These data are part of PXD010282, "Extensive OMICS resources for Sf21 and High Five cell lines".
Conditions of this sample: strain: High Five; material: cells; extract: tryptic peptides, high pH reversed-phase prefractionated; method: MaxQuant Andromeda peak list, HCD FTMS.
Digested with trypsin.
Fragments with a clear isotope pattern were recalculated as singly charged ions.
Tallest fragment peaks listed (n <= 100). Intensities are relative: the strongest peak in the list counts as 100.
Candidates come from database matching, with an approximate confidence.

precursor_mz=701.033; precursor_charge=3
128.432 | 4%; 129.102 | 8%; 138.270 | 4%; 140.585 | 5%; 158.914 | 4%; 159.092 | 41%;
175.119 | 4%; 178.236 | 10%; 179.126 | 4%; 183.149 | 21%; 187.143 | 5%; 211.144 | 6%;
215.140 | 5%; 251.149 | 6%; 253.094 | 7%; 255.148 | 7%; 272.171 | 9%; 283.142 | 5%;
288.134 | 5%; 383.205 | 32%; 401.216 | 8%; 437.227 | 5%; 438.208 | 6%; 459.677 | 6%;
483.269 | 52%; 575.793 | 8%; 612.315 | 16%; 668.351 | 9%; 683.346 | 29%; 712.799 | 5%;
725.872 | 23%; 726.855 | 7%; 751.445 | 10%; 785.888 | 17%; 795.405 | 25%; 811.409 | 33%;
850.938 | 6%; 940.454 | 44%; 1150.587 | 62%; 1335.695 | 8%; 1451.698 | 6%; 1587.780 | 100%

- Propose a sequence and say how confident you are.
  ITWIHN[Deamidated]GKPIEQAEPNPR (confidence 0.99)

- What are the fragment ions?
  immonium W 159.092
y1 175.119
int(PI-CO) 183.149
a2 187.143
int(PI) 211.144
b2 215.140
int(IH) 251.149
int(HN[Deamidated]) 253.094
y2-NH3 255.148
y2 272.171
int(TW) 288.134
b3-H2O 383.205
b3 401.216
int(WIH) 437.227
int(HN[Deamidated]GK) 438.208
y4 483.269
y10(2+) 575.793
y5 612.315
y12(2+) 668.351
y6 683.346
y13(2+) 725.872
y14-NH3(2+) 785.888
y7 811.409
y15(2+) 850.938
y8 940.454
y10 1150.587
y12 1335.695
y14 1587.780

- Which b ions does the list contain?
  b2 and b3.

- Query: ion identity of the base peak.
  The identity of the m/z 1587.780 peak is y14: the last 14 residues (HNGKPIEQAEPNPR), charge 1+.